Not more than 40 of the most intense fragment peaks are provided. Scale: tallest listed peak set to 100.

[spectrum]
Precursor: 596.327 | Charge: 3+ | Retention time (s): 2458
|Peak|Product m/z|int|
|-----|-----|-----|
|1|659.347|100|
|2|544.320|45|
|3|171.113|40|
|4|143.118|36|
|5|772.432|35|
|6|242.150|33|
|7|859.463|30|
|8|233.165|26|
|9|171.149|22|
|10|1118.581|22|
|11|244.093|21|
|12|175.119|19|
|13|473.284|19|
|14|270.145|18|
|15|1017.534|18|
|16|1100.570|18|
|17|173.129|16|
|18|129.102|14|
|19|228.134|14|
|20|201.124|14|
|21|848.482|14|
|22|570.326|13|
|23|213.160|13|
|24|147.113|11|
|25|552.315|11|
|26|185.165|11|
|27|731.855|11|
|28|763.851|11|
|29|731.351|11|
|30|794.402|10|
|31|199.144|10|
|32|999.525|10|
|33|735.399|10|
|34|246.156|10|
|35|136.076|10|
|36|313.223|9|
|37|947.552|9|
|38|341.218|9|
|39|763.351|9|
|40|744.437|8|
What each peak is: a2 = 143.118 | b2 = 171.113 | internal TV-CO = 173.129 | y1 = 175.119 | internal TV = 201.124 | internal VQ = 228.134 | b3 = 242.150 | y2 = 246.156 | a4 = 313.223 | b4 = 341.218 | y4 = 473.284 | y5 = 544.320 | b6-H2O = 552.315 | b6 = 570.326 | y6 = 659.347 | y7 = 772.432 | y8 = 859.463 | y10-H2O = 999.525 | y10 = 1017.534 | y11-H2O = 1100.570 | y11 = 1118.581
Call: VAAVQTVTGTSLDANLAR
Conf.: 99%
Next best: none in contention
Cleavages seen: 13 of 17
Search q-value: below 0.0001
Protein match: Carbon-nitrogen hydrolase family protein (nit, Q0KCK5)
Protein's organism: Cupriavidus necator
Order not shown by the fragments: V1-A2, Q5-T6, G9-T10, N15-L16

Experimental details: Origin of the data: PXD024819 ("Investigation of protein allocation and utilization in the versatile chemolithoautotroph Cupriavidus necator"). The sample was obtained from Cupriavidus necator H16. Proteolytic enzyme: trypsin. Instrument: Q Exactive HF, HCD.